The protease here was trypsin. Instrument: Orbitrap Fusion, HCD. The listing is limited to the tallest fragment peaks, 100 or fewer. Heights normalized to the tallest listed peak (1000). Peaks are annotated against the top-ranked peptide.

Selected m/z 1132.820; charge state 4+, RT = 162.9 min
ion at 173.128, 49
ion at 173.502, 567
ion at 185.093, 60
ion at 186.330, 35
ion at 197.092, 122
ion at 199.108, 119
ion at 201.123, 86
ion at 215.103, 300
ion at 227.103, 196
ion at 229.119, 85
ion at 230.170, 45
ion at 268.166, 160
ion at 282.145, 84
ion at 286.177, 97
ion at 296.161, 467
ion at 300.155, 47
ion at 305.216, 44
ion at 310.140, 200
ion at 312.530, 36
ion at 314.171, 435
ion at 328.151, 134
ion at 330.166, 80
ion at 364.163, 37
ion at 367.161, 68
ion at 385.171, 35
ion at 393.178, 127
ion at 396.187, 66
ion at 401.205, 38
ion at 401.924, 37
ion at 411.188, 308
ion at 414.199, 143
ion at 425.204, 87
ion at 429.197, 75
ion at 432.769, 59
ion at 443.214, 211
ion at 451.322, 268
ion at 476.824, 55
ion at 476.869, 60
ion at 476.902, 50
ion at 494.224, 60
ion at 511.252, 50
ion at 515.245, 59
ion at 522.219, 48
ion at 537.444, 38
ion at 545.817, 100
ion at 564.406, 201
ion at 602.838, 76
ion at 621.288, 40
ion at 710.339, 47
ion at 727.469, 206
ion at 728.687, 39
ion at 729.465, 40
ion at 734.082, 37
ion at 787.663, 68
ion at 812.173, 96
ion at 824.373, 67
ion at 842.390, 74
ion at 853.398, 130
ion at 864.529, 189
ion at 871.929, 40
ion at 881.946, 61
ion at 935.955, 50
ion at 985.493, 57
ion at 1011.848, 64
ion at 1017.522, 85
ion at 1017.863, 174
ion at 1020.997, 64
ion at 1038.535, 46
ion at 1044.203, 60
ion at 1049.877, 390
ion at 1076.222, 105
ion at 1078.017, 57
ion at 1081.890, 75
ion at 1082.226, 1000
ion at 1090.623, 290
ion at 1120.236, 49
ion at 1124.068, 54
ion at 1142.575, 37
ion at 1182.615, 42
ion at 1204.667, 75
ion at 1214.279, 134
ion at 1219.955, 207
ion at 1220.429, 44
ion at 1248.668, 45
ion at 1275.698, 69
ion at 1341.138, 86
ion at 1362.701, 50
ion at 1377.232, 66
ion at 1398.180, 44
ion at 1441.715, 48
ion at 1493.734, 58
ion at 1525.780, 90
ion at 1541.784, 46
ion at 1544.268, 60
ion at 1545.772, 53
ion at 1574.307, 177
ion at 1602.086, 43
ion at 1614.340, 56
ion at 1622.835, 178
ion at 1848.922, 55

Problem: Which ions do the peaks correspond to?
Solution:
m/z 173.128: internal TV-CO
m/z 197.092: b2-H2O
m/z 199.108: internal TP
m/z 201.123: internal TV
m/z 215.103: b2
m/z 227.103: internal EP
m/z 229.119: internal VE
m/z 282.145: internal TTP-H2O
m/z 286.177: a3
m/z 296.161: b3-H2O
m/z 300.155: internal TTP
m/z 305.216: whole tag
m/z 310.140: internal PET-H2O
m/z 314.171: b3
m/z 328.151: internal PET
m/z 330.166: internal TVE
m/z 364.163: internal PEH
m/z 401.205: internal TTPT
m/z 414.199: internal PTTN
m/z 425.204: b4-H2O
m/z 429.197: internal PETT
m/z 432.769: y4²⁺
m/z 443.214: b4
m/z 451.322: y1
m/z 511.252: internal PTTNP
m/z 545.817: y6²⁺
m/z 564.406: y2
m/z 602.838: y7²⁺
m/z 621.288: internal PPPAEE
m/z 727.469: y3
m/z 853.398: b8-H2O
m/z 864.529: y4
m/z 1017.522: y21³⁺
m/z 1017.863: y21³⁺ M+1
m/z 1049.877: y22³⁺
m/z 1082.226: y23³⁺
m/z 1090.623: y6
m/z 1120.236: y24³⁺
m/z 1204.667: y7
m/z 1219.955: y27³⁺
m/z 1275.698: y8
m/z 1362.701: y31³⁺
m/z 1377.232: y18²⁺
m/z 1525.780: y21²⁺
m/z 1574.307: y22²⁺
m/z 1614.340: y23-NH3²⁺
m/z 1622.835: y23²⁺

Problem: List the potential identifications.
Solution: (+42.01)-ATVEPETTPTTNPPPAEEEK(+304.21)TESNQEVANPEHYIK(+304.21) (secure, 99%)

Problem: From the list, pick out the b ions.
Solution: b2, b3 and b4.

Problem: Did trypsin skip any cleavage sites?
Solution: Yes: after K20 (1 in all).

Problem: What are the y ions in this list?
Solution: y1, y2, y3, y4, y6, y7, y8, y18, y21, y22, y23, y24, y27 and y31.